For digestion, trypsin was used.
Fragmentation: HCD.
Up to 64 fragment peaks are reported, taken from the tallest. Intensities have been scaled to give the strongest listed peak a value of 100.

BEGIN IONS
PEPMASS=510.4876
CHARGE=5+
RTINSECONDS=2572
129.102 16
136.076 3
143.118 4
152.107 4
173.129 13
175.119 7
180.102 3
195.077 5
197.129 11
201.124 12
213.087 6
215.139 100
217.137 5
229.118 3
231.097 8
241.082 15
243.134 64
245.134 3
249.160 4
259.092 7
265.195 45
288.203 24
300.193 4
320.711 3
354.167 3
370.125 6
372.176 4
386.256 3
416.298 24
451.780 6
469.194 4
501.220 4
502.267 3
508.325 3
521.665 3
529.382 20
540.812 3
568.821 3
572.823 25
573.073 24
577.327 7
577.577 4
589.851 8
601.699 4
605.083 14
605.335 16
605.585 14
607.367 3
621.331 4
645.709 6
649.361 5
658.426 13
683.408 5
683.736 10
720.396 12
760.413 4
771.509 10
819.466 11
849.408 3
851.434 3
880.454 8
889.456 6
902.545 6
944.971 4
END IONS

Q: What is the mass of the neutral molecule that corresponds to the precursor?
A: 2547.402 Da, calculated as (m/z − 1.00728) × 5.

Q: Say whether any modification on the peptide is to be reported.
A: Negative.

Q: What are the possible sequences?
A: LEEELDQEKKKYIMLEIKLR
Conf.: very high

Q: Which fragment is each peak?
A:
175.12 y1
288.20 y2
416.30 y3
529.38 y4
265.20 y4++
658.43 y5
771.51 y6
386.26 y6++
902.55 y7
451.78 y7++
508.33 y8++
589.85 y9++
521.67 y12+++
607.37 y14+++
645.71 y15+++
683.41 y16+++
243.13 b2
372.18 b3
501.22 b4
889.46 b14++
320.71 y5-H2O++
354.17 b3-H2O
880.45 b14-H2O++
215.14 a2
201.12 int LD-CO
217.14 int IM-CO
229.12 int LD
231.10 int EE-CO
241.08 int EE-H2O
245.13 int IM
259.09 int EE
136.08 Y immonium
683.74 y16+++ M+1

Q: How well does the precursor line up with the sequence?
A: m/z calculated: 510.4869. Resulting error: +1.3 ppm.

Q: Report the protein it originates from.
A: Rho GTPase-activating protein 22 (ARHGAP22, Q7Z5H3), residues 638 to 657.

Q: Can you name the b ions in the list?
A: b2, b3, b4 and b14.